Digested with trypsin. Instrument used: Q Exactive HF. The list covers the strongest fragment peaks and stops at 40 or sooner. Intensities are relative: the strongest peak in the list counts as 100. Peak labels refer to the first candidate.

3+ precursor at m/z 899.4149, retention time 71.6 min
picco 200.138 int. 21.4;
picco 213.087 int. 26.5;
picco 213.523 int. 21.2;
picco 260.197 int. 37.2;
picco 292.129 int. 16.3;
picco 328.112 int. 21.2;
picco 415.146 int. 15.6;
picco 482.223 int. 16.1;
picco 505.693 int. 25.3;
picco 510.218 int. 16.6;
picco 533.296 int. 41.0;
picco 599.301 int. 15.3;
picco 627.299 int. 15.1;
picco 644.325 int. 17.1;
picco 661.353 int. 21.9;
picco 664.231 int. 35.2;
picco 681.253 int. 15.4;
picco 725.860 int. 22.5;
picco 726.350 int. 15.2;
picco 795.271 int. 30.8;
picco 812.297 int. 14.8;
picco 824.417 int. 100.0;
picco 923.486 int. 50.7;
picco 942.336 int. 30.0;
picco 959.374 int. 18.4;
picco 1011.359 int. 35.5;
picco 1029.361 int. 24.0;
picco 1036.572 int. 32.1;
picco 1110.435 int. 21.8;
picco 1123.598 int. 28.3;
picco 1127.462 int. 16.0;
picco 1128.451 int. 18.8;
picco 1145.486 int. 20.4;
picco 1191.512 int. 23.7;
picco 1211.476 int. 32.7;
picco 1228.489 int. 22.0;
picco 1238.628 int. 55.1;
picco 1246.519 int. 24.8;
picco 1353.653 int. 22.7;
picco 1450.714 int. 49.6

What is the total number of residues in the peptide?
A total of 25 residues.

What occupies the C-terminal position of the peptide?
Lysine, K.

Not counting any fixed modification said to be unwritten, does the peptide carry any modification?
Yes, specifically deamidation on N15.

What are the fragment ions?
260.197 -> y2 | 533.296 -> y5 | 661.353 -> y6 | 824.417 -> y7 | 923.486 -> y8 | 1036.572 -> y9 | 1123.598 -> y10 | 1238.628 -> y11 | 1353.653 -> y12 | 1450.714 -> y13 | 725.860 -> y13²⁺ | 681.253 -> b7 | 812.297 -> b8 | 959.374 -> b9 | 1145.486 -> b11 | 1246.519 -> b12 | 644.325 -> y6-NH3 | 664.231 -> b7-NH3 | 795.271 -> b8-NH3 | 942.336 -> b9-NH3 | 1029.361 -> b10-NH3 | 1127.462 -> b11-H2O | 1128.451 -> b11-NH3 | 1228.489 -> b12-H2O | 213.087 -> int PD | 292.129 -> int YQ | 328.112 -> int PDN[Deamidated] | 415.146 -> int PDN[Deamidated]S | 627.299 -> int PDN[Deamidated]SLV

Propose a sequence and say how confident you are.
QDGGGEHMFSVTPDN[Deamidated]SLVYQSADLK
Match confidence: confident
Other possibilities: none close

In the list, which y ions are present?
y2, y5, y6, y7, y8, y9, y10, y11, y12 and y13.